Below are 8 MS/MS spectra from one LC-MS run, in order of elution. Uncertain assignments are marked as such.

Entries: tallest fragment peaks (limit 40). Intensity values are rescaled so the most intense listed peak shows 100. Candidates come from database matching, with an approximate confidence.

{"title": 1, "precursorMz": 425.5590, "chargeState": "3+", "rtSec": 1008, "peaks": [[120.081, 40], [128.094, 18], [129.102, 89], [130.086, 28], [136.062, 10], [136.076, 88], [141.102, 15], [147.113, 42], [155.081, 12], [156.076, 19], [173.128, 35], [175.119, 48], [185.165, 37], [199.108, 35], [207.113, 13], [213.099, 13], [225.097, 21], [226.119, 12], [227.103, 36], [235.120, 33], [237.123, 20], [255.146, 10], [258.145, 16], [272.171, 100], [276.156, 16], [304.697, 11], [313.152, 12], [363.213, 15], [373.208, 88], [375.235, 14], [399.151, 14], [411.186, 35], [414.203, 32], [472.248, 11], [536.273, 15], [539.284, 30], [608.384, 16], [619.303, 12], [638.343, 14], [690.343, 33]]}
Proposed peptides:
- KPPTDVTYPEK - 99%
Share of listed intensity explained: 40% | Backbone bonds with an ion: 5 of 10 | Specificity: one end was not made by the enzyme | Order not fixed by the main ion series: K1-D5, V6-T7
Identified fragments:
y1 +K 147.113
y2 +E 276.156
y3 +P 373.208
y4 +Y 536.273
b5 539.284
y1-H2O 129.102
y1-NH3 130.086
y2-H2O 258.145
y5-H2O 619.303
internal PPTD 411.186
imm Y 136.076

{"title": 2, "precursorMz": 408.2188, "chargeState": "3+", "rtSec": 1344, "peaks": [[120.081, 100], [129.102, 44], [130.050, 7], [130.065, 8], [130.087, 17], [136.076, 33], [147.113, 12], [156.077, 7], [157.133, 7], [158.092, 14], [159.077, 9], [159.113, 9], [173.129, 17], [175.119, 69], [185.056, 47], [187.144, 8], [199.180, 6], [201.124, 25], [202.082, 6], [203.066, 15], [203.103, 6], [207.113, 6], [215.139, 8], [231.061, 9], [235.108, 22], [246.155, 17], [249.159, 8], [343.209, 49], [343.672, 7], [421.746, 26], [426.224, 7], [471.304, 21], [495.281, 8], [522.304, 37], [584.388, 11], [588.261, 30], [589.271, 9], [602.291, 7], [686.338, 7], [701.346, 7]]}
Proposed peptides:
- KDTQDILYAR - 80%
Identified fragments:
y1 +R 175.119
y2 +A 246.155
y4 +LY 522.304
b5 588.261
b6 +I 701.346
y1-NH3 158.092
imm Y 136.076

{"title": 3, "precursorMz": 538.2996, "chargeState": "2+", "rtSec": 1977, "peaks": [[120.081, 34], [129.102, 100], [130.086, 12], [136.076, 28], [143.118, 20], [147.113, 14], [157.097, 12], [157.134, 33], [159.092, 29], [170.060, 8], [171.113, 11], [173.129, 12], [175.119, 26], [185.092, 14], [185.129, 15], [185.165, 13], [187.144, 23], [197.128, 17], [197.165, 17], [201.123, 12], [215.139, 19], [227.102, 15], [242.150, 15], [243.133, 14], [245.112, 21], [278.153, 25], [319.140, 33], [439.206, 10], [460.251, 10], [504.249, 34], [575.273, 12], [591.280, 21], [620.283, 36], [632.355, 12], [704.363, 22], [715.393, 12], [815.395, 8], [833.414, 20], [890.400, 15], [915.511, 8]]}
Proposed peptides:
- KLLTPGFHY - 60%
Identified fragments:
y2 +HY 319.140
y5 +PGF 620.283
imm F 120.081
imm Y 136.076

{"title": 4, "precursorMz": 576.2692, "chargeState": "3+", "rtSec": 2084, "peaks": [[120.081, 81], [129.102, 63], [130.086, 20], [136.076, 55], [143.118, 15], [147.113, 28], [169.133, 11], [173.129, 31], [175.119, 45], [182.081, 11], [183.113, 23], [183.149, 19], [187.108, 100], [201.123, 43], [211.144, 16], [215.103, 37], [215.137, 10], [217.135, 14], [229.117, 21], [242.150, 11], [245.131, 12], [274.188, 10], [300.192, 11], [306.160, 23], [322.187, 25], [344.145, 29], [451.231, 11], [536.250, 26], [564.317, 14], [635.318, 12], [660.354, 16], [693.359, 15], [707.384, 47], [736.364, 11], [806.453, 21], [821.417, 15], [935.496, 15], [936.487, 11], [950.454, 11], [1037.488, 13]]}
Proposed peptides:
- LN[+0.9840]DGFKDEATVTEMR - 98%
Share of listed intensity explained: 29% | Backbone bonds with an ion: 7 of 14 | Order not fixed by the main ion series: L1-N2, G4-A9, T12-E13
Identified fragments:
y1 +R 175.119
y2 +M 306.160
y4 +TE 536.250
y5 +V 635.318
y6 +T 736.364
b2 +LN[+0.9840] 229.117
b3 +D 344.145
a2 201.123
imm F 120.081

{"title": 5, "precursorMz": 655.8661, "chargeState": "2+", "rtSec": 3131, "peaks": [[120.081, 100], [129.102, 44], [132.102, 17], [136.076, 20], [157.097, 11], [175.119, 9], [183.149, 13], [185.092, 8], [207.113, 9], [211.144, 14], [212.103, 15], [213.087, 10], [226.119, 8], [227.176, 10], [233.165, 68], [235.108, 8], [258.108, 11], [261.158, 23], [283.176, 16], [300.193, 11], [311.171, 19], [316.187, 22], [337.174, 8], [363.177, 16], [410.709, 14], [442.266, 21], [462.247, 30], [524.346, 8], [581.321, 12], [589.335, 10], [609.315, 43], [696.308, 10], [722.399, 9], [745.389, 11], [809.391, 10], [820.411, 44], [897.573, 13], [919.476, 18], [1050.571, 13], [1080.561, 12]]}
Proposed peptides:
- FLPGAHVFPGGVL - 80%
Identified fragments:
y1 +L 132.102
y5 442.266
y6 +F 589.335
y11 1050.571
b2 +FL 261.158
b7 722.399
b11 1080.561
a2 233.165
internal PGG 212.103
internal PGA 226.119
internal PGGV 311.171
internal PGAH 363.177
internal PGAHV 462.247
internal PGAHVF 609.315
imm F 120.081

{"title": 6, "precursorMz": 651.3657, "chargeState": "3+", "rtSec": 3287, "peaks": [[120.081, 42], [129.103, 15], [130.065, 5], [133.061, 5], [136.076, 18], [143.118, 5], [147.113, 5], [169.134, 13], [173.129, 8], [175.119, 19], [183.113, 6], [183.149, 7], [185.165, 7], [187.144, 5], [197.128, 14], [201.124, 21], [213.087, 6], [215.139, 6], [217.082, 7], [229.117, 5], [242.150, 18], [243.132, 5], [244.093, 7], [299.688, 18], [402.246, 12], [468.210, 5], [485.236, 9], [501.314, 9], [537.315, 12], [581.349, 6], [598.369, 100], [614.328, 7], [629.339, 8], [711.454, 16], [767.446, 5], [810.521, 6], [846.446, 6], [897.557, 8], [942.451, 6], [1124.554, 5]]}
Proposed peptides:
- LQN[+0.9840]QLQTDLSVIPVINR - 85%
- LQNQ[+0.9840]LQTDLSVIPVINR - 10%
Share of listed intensity explained: 64% | Backbone bonds with an ion: 10 of 16 | Order not fixed by the main ion series: L1-Q2, N3-Q4, L5-D8, I15-N16
Identified fragments, assuming the first:
y1 +R 175.119
y3 +IN 402.246
y4 +V 501.314
y5 +P 598.369
y5 2+ 299.688
y6 +I 711.454
y7 +V 810.521
y8 +S 897.557
b2 +LQ 242.150
b4 +N[+0.9840]Q 485.236
b8 942.451
b4-NH3 468.210
b10-H2O 1124.554
internal PV-CO 169.134
internal LS-CO 173.129
internal LS-H2O 183.113
internal PV 197.128
internal LS 201.124
internal TD 217.082
internal DL 229.117
internal QN[+0.9840] 244.093

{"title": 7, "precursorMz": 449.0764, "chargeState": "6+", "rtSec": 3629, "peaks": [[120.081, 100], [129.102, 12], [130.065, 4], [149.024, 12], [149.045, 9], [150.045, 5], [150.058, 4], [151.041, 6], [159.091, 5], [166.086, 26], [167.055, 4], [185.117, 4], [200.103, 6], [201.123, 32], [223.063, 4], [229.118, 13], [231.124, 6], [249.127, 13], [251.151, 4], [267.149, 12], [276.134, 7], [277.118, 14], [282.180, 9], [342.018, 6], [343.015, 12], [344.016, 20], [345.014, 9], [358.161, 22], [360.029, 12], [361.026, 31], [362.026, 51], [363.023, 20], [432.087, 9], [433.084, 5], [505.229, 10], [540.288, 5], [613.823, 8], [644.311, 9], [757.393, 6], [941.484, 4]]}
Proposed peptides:
- AQIDAWKQILFFFGKHLGSTHSR with an M+2 precursor - 90%
Share of listed intensity explained: 26% | Backbone bonds with an ion: 6 of 22 | Order not fixed by the main ion series: A1-Q2, I3-Q8, I9-F12, G14-H16, G18-R23
Identified fragments:
y6 644.311
y7 +L 757.393
y10 2+ +GKH 540.288
y11 2+ +F 613.823
b2 +AQ 200.103
b8 941.484
imm F 120.081
imm W 159.091

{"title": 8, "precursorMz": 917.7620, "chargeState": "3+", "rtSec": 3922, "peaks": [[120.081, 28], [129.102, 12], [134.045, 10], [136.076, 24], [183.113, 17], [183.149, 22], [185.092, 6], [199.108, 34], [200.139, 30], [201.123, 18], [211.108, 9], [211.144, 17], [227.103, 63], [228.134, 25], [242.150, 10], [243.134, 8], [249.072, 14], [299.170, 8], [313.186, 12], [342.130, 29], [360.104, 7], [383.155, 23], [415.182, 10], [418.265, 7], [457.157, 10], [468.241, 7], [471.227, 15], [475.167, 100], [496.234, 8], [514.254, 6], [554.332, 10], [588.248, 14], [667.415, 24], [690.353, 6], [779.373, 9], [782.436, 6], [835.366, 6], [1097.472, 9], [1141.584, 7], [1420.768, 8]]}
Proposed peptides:
- EVN[+0.9840]GLPIMESNYFDPSKIQLPEDD - 85%
Share of listed intensity explained: 76% | Backbone bonds with an ion: 6 of 23 | Order not fixed by the main ion series: E1-L5, P6-D14, P15-Q19, P21-E22
Identified fragments:
y1 +D 134.045
y2 +D 249.072
y4 +PE 475.167
y5 +L 588.248
y10 1141.584
b5 514.254
y3-H2O 360.104
y4-H2O 457.157
b2-H2O 211.108
b4-H2O 383.155
b5-H2O 496.234
a2 201.123
internal LP-CO 183.149
internal PS 185.092
internal PE-CO 199.108
internal LP 211.144
internal PE 227.103
internal IQ 242.150
internal PSK 313.186
internal PED 342.130
internal PIME 471.227
internal PSKIQ 554.332
internal PSKIQL 667.415
imm F 120.081
imm Y 136.076

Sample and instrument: Origin (species): Mus musculus. Sample conditions: material: kidney mitochondrial membranes; genotype: wild type; health: healthy; time: age 4-5 weeks. Proteins were cut into peptides with trypsin. Instrument: Q Exactive HF, HCD.